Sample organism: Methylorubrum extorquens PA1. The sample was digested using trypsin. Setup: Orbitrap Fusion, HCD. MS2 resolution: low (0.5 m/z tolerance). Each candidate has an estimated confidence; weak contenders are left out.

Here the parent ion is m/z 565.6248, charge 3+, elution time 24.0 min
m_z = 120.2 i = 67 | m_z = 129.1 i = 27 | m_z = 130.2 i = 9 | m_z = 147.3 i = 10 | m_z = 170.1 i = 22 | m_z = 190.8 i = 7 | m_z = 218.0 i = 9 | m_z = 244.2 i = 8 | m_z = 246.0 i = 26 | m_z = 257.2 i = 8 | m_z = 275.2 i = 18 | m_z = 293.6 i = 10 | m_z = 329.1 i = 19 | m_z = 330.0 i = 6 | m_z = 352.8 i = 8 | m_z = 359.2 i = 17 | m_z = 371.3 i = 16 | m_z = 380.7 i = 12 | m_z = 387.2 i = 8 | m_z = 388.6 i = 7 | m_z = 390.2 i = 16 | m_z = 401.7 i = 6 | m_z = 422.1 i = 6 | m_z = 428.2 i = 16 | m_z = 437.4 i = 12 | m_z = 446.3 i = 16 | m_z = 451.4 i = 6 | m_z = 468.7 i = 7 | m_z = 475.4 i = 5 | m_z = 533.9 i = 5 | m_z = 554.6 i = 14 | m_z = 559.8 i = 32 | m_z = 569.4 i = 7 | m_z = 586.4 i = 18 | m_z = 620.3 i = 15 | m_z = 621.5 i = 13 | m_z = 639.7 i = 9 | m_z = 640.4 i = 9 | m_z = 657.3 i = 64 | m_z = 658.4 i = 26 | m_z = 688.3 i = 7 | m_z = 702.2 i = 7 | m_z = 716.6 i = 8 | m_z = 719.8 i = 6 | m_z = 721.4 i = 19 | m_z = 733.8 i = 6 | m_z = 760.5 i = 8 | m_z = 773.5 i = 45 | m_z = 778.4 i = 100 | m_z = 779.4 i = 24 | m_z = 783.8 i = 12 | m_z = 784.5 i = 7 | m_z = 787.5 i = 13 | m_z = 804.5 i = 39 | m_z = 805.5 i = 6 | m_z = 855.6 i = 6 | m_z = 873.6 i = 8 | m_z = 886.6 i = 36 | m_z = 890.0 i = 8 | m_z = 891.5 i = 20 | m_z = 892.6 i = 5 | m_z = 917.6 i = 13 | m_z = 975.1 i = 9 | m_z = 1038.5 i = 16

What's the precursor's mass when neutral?
The m/z less the proton mass (1.00728), all multiplied by 3, is 1693.853 Da.

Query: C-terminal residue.
That is lysine (K).

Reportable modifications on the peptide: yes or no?
None.

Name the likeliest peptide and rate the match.
KEEAQAFLGTTEDKK
Confidence in the match: 0.99

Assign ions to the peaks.
275.2,y2
620.3,y5
721.4,y6
778.4,y7
891.5,y8
446.3,y8 2+
1038.5,y9
783.8,y14 2+
387.2,b3
293.6,b5 2+
657.3,b6
329.1,b6 2+
804.5,b7
917.6,b8
129.1,y1-H2O
257.2,y2-H2O
380.7,y7-H2O 2+
640.4,b6-NH3
359.2,a3
390.2,y3 or y7 2+
437.4,y8-H2O 2+ or y12 3+
559.8,precursor-H2O 3+
120.2,immonium F
658.4,b6 isotope
779.4,y7 isotope
805.5,b7 isotope
892.6,y8 isotope

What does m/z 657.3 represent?
The signal at m/z 657.3 is annotated b6: the first 6 residues (KEEAQA), charge 1+.